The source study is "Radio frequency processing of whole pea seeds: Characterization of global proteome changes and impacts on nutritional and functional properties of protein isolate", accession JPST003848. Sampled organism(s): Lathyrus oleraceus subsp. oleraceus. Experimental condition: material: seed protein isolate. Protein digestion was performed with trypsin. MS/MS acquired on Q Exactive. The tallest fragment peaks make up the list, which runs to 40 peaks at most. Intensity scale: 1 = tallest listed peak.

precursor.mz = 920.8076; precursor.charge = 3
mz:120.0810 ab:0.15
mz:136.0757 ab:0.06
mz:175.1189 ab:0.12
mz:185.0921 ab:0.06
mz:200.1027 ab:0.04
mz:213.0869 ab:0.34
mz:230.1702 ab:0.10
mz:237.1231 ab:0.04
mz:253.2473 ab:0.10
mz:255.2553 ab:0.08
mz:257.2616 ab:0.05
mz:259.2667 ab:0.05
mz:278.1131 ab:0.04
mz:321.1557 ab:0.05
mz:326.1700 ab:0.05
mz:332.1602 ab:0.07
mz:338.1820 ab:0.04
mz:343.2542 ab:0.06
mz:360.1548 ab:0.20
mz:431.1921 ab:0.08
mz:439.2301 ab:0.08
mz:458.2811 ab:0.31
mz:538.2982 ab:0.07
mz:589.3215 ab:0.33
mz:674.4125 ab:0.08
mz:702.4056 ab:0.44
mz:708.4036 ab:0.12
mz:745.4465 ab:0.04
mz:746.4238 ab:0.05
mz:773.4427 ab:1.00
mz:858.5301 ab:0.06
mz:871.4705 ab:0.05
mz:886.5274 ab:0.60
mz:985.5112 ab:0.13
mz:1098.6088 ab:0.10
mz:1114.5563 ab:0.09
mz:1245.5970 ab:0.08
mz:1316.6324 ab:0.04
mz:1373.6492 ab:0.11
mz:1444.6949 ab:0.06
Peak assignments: 773.44 = b5 | 886.53 = b6 | 702.41 = b4 | 213.09 = internal PD | 589.32 = b3 | 458.28 = b2 | 360.15 = internal PDF | 120.08 = imm F | 985.51 = y8 | 708.40 = y6 | 175.12 = y1 | 1373.65 = y12 | 230.17 = tag ion | 1098.61 = b8 | 1114.56 = y9 | 439.23 = y3 | 1245.60 = y10 | 674.41 = a4 | 431.19 = internal PDFA | 538.30 = y4 | 136.08 = imm Y | 858.53 = a6 | 343.25 = b1 | 1444.69 = y13 | 185.09 = internal PD-CO | 871.47 = y7 | 321.16 = y2-NH3 | 326.17 = internal IPD | 278.11 = internal NY | 338.18 = y2 | 1316.63 = y11 | 745.45 = a5 | 200.10 = internal AAG
Leading candidate: [+229.1629]-LDMIAIPDFAAGAMENYGLVTYR
Conf.: near certain
Alternative assignments: none close
Precursor mass error: +5.2 ppm; Matched intensity: 92%; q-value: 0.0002; Taxon: Pisum sativum; Precursor neutral mass: 2759.401 Da; Residues whose order the peaks leave open: P7-D8, F9-A10, G18-L19